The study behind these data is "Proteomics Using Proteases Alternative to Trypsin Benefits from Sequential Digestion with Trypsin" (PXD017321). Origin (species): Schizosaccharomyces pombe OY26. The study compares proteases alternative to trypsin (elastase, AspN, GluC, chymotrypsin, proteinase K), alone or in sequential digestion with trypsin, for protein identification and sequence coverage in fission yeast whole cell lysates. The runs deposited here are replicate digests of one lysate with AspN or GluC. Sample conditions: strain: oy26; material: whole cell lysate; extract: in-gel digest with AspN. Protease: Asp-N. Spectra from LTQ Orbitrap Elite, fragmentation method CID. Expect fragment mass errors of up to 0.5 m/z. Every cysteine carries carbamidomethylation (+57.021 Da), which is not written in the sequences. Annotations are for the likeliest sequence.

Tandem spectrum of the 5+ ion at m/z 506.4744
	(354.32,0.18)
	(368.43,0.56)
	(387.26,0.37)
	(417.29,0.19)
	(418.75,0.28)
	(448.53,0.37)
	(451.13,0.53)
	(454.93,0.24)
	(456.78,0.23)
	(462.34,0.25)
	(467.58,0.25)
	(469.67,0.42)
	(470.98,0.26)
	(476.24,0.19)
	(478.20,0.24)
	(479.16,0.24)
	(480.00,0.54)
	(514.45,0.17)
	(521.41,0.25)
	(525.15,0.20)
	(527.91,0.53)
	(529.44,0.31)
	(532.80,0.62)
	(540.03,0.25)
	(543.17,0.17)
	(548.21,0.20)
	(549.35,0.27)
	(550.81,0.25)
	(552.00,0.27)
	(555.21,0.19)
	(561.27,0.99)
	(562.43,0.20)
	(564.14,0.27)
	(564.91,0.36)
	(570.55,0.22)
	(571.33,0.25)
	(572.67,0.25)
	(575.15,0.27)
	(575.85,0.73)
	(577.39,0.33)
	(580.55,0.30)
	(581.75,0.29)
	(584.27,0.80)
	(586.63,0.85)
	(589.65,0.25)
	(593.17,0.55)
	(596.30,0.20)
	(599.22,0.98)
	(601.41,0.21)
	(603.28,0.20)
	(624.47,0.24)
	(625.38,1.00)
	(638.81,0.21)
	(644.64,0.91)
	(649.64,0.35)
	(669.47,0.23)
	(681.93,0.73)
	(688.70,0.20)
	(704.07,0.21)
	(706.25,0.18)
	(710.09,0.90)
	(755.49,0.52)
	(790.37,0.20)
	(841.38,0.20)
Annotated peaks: 368.43 b7(2+); 387.26 y3; 561.27 y15(3+); 584.27 b11(2+); 586.63 b17(3+); 625.38 y5; 644.64 y17(3+); 669.47 b13(2+); 790.37 y14(2+)
Best hit: DASKPVHLTAFLGYKAGM[Oxidation]THIVR
ID confidence: secure, 99%
PTMs: oxidation on M18
Share of listed intensity explained: 25%
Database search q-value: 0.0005
Observed mass: 2527.336 Da
Order taken from the database: D1-V6, A10-F11, L12-G13, Y14-G17, T19-H20, I21-R23